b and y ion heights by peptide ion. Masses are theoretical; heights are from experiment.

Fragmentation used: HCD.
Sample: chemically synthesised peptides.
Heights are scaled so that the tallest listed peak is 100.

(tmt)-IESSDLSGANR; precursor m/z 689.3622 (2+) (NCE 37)
  175.119, 81 = y1
  289.162, 10 = y2
  343.254, 44 = b1
  417.220, 5 = y4
  472.297, 38 = b2
  504.252, 14 = y5
  559.329, 9 = b3
  617.337, 96 = y6
  646.361, 11 = b4
  732.363, 6 = y7
  761.388, 100 = b5
  819.396, 6 = y8
  874.472, 14 = b6
  906.428, 21 = y9
  961.504, 8 = b7
  1035.470, 16 = y10
  1089.562, 6 = b9

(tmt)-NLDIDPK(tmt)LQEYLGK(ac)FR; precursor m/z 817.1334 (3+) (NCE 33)
  175.119, 2 = y1
  344.213, 2 = b1
  457.297, 1 = b2
  549.314, 1 = y4
  572.324, 6 = b3
  627.877, 2 = b7²⁺
  684.419, 2 = b8²⁺
  685.408, 1 = b4
  748.448, 2 = b9²⁺
  800.435, 40 = b5
  812.969, 3 = b10²⁺
  825.482, 100 = y11²⁺
  882.996, 1 = y12²⁺
  894.501, 2 = b11²⁺
  939.538, 4 = y13²⁺
  951.043, 1 = b12²⁺
  997.051, 1 = y14²⁺
  1053.594, 1 = y15²⁺
  1064.606, 1 = b14²⁺
  1082.563, 1 = y8
  1138.141, 1 = b15²⁺

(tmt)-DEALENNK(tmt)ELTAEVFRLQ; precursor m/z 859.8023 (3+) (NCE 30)
  474.240, 50 = b2
  751.399, 100 = b9²⁺
  807.941, 100 = b10²⁺
  896.002, 50 = y13²⁺
  958.504, 100 = b13²⁺
  1008.039, 50 = b14²⁺

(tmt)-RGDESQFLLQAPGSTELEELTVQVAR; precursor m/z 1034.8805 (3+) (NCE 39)
  175.119, 21 = y1
  246.156, 6 = y2
  279.664, 10 = b3²⁺
  344.185, 7 = b4²⁺
  345.224, 4 = y3
  386.271, 7 = b1
  387.701, 5 = b5²⁺
  443.293, 2 = b2
  451.730, 68 = b6²⁺
  473.283, 9 = y4
  525.264, 100 = b7²⁺
  558.320, 19 = b3
  572.352, 10 = y5
  581.806, 72 = b8²⁺
  638.348, 29 = b9²⁺
  673.399, 18 = y6
  687.362, 9 = b4
  694.375, 2 = y12²⁺
  702.378, 27 = b10²⁺
  737.891, 6 = y13²⁺
  774.394, 6 = b5
  786.483, 25 = y7
  814.928, 2 = y15²⁺
  858.449, 1 = b14²⁺
  902.453, 31 = b6
  915.526, 29 = y8
  973.495, 1 = b16²⁺
  1027.560, 3 = y19²⁺
  1044.568, 30 = y9
  1049.521, 36 = b7
  1157.652, 29 = y10
  1162.605, 29 = b8
  1275.689, 21 = b9
  1286.695, 12 = y11
  1387.743, 13 = y12
  1403.748, 15 = b10
  1474.785, 15 = b11
  1531.796, 15 = y14
  1628.849, 54 = y15
  1699.886, 10 = y16
  1827.945, 3 = y17
  1941.029, 2 = y18

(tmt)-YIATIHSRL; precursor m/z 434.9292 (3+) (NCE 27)
  132.102, 2 = y1
  256.651, 59 = y4²⁺
  288.203, 2 = y2
  313.193, 13 = y5²⁺
  363.716, 7 = y6²⁺
  375.235, 41 = y3
  393.234, 13 = b1
  455.777, 2 = y8²⁺
  464.776, 4 = b6²⁺
  506.318, 26 = b2
  512.294, 100 = y4
  577.355, 39 = b3
  625.378, 18 = y5
  678.402, 60 = b4
  726.426, 10 = y6
  791.486, 13 = b5
  797.463, 3 = y7

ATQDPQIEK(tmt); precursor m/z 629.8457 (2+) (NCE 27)
  173.092, 4 = b2
  301.151, 5 = b3
  376.276, 23 = y1
  416.178, 32 = b4
  422.260, 100 = y5²⁺
  479.774, 12 = y6²⁺
  505.318, 48 = y2
  543.803, 17 = y7²⁺
  618.402, 22 = y3
  746.461, 8 = y4
  754.373, 10 = b7
  843.514, 83 = y5
  958.541, 24 = y6

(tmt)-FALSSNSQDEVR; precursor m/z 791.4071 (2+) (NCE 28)
  175.119, 53 = y1
  274.187, 100 = y2
  377.239, 68 = b1
  403.230, 94 = y3
  448.276, 58 = b2
  518.257, 5 = y4
  561.360, 55 = b3
  646.315, 9 = y5
  648.392, 25 = b4
  733.348, 7 = y6
  735.424, 10 = b5
  847.390, 9 = y7
  849.467, 14 = b6
  934.422, 13 = y8
  936.499, 7 = b7
  1021.454, 36 = y9
  1064.557, 7 = b8
  1134.539, 25 = y10
  1179.584, 43 = b9
  1205.576, 37 = y11
  1308.627, 35 = b10
  1407.695, 12 = b11

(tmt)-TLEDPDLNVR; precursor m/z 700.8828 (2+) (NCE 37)
  175.119, 29 = y1
  274.187, 6 = y2
  331.218, 17 = b1
  388.230, 3 = y3
  444.302, 8 = b2
  501.314, 60 = y4
  573.345, 15 = b3
  688.371, 73 = b4
  713.394, 100 = y6
  828.421, 4 = y7
  900.451, 32 = b6
  957.464, 3 = y8
  1013.535, 4 = b7
  1070.548, 4 = y9
  1127.578, 6 = b8